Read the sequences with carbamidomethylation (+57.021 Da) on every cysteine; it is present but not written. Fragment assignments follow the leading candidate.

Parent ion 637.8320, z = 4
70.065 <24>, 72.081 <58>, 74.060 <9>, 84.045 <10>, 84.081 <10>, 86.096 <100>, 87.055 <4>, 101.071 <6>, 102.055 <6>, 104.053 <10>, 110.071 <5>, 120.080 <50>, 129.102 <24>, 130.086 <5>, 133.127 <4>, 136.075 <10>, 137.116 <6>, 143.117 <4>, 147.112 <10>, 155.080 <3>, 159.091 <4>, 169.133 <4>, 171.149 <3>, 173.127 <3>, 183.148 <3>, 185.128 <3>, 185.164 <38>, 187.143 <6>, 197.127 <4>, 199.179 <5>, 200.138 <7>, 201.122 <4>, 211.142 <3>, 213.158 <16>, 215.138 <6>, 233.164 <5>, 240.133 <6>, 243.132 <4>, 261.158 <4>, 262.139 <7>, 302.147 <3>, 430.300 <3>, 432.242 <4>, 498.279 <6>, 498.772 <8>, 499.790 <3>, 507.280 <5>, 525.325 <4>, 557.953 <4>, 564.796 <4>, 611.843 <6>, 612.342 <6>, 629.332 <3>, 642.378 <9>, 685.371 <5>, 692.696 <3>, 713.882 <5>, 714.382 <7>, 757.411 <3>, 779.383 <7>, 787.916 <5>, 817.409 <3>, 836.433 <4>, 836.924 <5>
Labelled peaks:
y1: 147.112
y1++: 74.060
y2: 262.139
y4: 432.242
y6: 642.378
y7: 757.411
y9++: 507.280
y10++: 564.796
y11++: 629.332
y14++: 787.916
y15++: 836.433
y15+++: 557.953
y18+++: 692.696
y20+++: 779.383
b2: 213.158
y1-H2O: 129.102
y1-NH3: 130.086
y9-H2O++: 498.279
y9-NH3++: 498.772
a2: 185.164
int(PG): 155.080
int(PL-CO): 183.148
int(LA): 185.128
int(PL): 211.142
int(LE-CO): 215.138
int(FL-CO): 233.164
int(LE): 243.132
int(FL): 261.158
int(FPG): 302.147
Imm-P: 70.065
Imm-V: 72.081
Imm-E-H2O: 84.045
Imm-K-NH3: 84.081
Imm-L/I: 86.096
Imm-Q: 101.071
Imm-E: 102.055
Imm-M: 104.053
Imm-F: 120.080
Hits:
1. VLMEKEFPGFLEN(+0.98)QKDPLAVDK (likely, 80%)
2. VLMEKEFPGFLENQ(+0.98)KDPLAVDK (long shot, 15%)
Localization is not certain.
From protein: Protein S100-A10 (S100A10, P60903)
Location: 33-54
Taxon: Homo sapiens
Observed mass: 2547.299 Da

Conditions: The sample was prepared from Homo sapiens. Sample details: strain: U2OS; material: cells; method: SILAC labelling, Q Exactive. Peptides were generated by digestion with trypsin. Fragmentation technique: HCD.